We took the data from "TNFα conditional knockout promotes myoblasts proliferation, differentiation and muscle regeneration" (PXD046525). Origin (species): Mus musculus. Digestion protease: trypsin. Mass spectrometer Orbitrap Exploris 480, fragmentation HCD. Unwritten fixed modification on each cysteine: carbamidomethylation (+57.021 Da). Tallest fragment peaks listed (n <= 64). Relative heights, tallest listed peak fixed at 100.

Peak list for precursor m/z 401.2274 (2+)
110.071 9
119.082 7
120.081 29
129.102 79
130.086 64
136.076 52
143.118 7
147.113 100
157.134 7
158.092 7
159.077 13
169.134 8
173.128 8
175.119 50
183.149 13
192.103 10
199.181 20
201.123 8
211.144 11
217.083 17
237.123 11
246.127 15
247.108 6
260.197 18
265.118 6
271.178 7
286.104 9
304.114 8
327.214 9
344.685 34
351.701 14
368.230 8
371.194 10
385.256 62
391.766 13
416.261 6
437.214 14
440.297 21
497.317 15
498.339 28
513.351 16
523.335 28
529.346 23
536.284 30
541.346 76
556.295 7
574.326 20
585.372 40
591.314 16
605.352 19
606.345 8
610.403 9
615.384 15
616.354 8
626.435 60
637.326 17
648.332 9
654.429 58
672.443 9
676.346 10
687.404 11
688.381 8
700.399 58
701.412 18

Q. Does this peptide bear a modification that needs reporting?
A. Yes. Present: deamidation on N2.

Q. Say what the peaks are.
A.
- 158.092: y1-NH3
- 175.119: y1
- 217.083: b2
- 271.178: y2-NH3
- 286.104: b3-H2O
- 304.114: b3
- 368.230: y3-NH3
- 385.256: y3
- 498.339: y4
- 585.372: y5
- 700.399: y6

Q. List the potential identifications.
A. TN(deam)SLPLR, 0.99

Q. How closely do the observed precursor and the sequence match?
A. The error is +1.3 ppm relative to the theoretical m/z of 401.2269.